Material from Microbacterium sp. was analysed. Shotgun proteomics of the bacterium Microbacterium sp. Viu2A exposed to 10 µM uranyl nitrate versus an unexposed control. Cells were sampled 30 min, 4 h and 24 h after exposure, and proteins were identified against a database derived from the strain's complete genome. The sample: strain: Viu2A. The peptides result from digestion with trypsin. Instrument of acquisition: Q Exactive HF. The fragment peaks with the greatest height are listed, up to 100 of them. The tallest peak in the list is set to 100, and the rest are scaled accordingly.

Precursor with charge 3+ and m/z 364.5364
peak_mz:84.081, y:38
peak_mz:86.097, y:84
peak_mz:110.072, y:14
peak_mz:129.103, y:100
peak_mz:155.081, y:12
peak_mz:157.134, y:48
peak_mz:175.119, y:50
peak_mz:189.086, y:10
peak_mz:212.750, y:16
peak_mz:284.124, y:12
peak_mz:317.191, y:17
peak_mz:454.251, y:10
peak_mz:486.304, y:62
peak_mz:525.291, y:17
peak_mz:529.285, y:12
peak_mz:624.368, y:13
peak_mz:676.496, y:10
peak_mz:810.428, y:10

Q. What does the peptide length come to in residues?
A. 11 amino acid residues.

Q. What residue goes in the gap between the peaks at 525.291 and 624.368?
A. Delta = 99.077; match: valine (V) (residue mass 99.068).

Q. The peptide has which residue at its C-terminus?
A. Residue: arginine (R).

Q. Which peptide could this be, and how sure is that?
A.
- ALPGEVAHAAR: 99%

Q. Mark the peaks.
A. 175.119 [y(1)] | 317.191 [y(3)] | 454.251 [y(4)] | 525.291 [y(5)] | 624.368 [y(6)] | 810.428 [y(8)] | 157.134 [a(2)] | 155.081 [internal-PG] | 284.124 [internal-PGE] | 86.097 [imm. L/I] | 110.072 [imm. H]

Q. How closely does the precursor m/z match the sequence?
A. The calculated m/z comes out at 364.5367, for an error of -0.9 ppm.

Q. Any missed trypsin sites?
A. No missed cleavages.